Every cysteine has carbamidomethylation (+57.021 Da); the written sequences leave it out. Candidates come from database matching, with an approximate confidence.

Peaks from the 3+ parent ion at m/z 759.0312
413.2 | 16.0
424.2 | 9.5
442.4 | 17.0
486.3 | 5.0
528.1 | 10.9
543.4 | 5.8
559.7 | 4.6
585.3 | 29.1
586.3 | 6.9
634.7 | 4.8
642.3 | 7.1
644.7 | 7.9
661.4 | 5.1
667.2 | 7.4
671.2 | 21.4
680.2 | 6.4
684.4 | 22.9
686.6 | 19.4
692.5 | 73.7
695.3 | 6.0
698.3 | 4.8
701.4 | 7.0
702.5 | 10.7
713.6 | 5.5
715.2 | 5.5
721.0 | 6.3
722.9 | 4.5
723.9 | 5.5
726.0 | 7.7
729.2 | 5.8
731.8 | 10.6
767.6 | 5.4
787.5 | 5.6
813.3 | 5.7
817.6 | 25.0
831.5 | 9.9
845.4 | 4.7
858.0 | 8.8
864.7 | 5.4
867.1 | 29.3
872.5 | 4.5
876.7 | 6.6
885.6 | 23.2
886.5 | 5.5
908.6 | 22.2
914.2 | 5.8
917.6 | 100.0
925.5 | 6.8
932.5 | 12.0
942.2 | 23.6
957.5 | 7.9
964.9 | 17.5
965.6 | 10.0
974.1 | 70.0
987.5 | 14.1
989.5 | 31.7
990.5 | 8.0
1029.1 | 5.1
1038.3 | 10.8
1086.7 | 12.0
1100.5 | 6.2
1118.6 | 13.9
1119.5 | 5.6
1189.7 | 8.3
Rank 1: SLKLTVDDDVAEGTM[Oxidation]VGDHTR
Assignment confidence: firm, 99%
Modified residues: oxidation on M15
Elemental formula: C93H155N27O37S
Intensity explained: 67%
Backbone bonds with an ion: 15 of 20
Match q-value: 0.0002
Neutral mass: 2274.072 Da
Stretches of unproven order: S1-L2, G17-D18, H19-R21
Explained peaks:
413.2,y3+
585.3,y5+
684.4,y6+
831.5,y7+
932.5,y8+
989.5,y9+
1118.6,y10+
559.7,y10++
1189.7,y11+
702.5,y13++
817.6,y15++
867.1,y16++
917.6,y17++
974.1,y18++
1038.3,y19++
692.5,y19+++
442.4,b4+
543.4,b5+
872.5,b8+
987.5,b9+
1086.7,b10+
722.9,b14++
1100.5,y10-H2O+
858.0,y16-H2O++
908.6,y17-H2O++
964.9,y18-H2O++
990.5,y9+ iso1
1119.5,y10+ iso1

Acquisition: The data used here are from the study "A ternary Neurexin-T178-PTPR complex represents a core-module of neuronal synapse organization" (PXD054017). Species listed for the study: Mus musculus and Rattus norvegicus. Recorded for this sample: material: brain membrane fraction; treatment: affinity purification with anti-NRX1-3; method: Orbitrap Elite, CID top10. The digestion used trypsin. Fragmented using CID. Fragment masses are of low resolution, good to about 0.5 m/z.